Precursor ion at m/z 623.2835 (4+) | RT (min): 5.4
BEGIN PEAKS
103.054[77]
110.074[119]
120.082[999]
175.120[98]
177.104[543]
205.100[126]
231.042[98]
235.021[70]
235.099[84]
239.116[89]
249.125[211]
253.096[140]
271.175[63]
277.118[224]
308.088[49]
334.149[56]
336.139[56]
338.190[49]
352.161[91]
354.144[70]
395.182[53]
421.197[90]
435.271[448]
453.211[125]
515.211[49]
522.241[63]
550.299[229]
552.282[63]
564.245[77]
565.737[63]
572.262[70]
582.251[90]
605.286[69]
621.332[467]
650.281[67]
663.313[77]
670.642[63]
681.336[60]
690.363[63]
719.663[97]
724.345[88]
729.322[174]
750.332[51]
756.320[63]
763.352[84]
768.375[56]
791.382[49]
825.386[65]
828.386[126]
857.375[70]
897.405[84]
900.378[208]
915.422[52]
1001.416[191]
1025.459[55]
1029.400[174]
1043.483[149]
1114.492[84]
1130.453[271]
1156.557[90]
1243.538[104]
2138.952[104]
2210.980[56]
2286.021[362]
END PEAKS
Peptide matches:
1. GFFEVTHDVSQLTC[+305.0682]ADFLR | 0.90
Chemical formula: C108H160N28O36S2
Calculated mass: 2489.0991 Da
Error: +2.3 ppm
Matched intensity: 65%
Observed mass: 2489.105 Da
Ion assignments:
BEGIN PEAKS
103.054[77] "?"
110.074[119] "imm H"
120.082[999] "imm F"
175.120[98] "y1"
177.104[543] "a2"
205.100[126] "b2"
231.042[98] "?"
235.021[70] "?"
235.099[84] "?"
239.116[89] "int TH"
249.125[211] "int FE-28"
253.096[140] "int HD"
271.175[63] "y2-17"
277.118[224] "int FE"
308.088[49] "?"
334.149[56] "b3-18"
336.139[56] "?"
338.190[49] "?"
352.161[91] "b3"
354.144[70] "int THD"
395.182[53] "?"
421.197[90] "?"
435.271[448] "y3"
453.211[125] "int VTHD"
515.211[49] "y6^2+"
522.241[63] "?"
550.299[229] "y4"
552.282[63] "?"
564.245[77] "?"
565.737[63] "y7^2+"
572.262[70] "y17^4+"
582.251[90] "?"
605.286[69] "?"
621.332[467] "y5"
650.281[67] "?"
663.313[77] "b6-18"
670.642[63] "y15^3+"
681.336[60] "b6"
690.363[63] "?"
719.663[97] "?"
724.345[88] "?"
729.322[174] "?"
750.332[51] "?"
756.320[63] "?"
763.352[84] "?"
768.375[56] "?"
791.382[49] "?"
825.386[65] "?"
828.386[126] "?"
857.375[70] "?"
897.405[84] "?"
900.378[208] "?"
915.422[52] "?"
1001.416[191] "?"
1025.459[55] "?"
1029.400[174] "y6"
1043.483[149] "?"
1114.492[84] "?"
1130.453[271] "y7"
1156.557[90] "?"
1243.538[104] "y8"
2138.952[104] "y16"
2210.980[56] "?"
2286.021[362] "y17"
END PEAKS

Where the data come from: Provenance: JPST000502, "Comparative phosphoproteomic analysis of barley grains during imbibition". The study asks how after-ripening, which reduces grain dormancy, changes phosphosignaling in barley embryos during water imbibition. Freshly harvested and after-ripened half-grains were imbibed for 0, 1, 3 and 10 h, and the phosphoproteomes of the dissected embryos were compared. Sample conditions: organism: Hordeum vulgare; strain: Golden Promise; material: embryo; extract: phosphopeptide enrichment (HAMMOC, titania). Enzyme: trypsin. Which instrument? TripleTOF 5600.